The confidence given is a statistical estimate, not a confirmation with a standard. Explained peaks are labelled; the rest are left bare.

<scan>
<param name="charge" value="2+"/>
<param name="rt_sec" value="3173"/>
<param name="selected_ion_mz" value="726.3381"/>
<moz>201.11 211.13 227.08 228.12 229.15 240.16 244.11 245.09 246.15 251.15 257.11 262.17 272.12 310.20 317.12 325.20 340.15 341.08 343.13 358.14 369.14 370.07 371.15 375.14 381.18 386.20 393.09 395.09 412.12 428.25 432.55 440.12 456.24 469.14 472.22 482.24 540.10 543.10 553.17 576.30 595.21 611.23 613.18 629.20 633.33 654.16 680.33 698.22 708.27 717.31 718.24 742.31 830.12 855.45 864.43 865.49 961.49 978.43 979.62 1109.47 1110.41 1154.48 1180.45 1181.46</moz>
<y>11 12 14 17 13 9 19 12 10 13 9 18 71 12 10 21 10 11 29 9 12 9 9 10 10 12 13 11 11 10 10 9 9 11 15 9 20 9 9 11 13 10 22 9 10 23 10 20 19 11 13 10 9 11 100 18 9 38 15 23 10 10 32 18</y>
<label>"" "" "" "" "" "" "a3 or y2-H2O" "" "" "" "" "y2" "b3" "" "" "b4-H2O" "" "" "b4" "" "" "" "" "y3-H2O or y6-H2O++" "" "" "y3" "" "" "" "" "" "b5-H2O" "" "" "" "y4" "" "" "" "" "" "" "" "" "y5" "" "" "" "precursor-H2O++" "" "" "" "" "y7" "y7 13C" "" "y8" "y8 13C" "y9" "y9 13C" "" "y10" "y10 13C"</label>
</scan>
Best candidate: DGVAMNPLNFMDK
Certainty: confident
PTMs: none
Precursor error: +2.2 ppm
Cleavages seen: 8 of 12
Protein's organism: Bacillus subtilis

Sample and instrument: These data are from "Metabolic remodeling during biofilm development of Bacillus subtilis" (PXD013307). Organism of origin: Bacillus subtilis subsp. subtilis NCIB 3610 = ATCC 6051 = DSM 10. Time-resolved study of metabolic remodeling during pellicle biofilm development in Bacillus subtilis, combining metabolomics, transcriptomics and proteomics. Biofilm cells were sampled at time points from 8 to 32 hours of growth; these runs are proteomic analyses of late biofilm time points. Sample conditions: strain: NCIB 3610; material: pellicle biofilm cells; time: 28 h. For digestion, trypsin was used. Fragment ions were generated by HCD. Fragment tolerance: 0.5 m/z.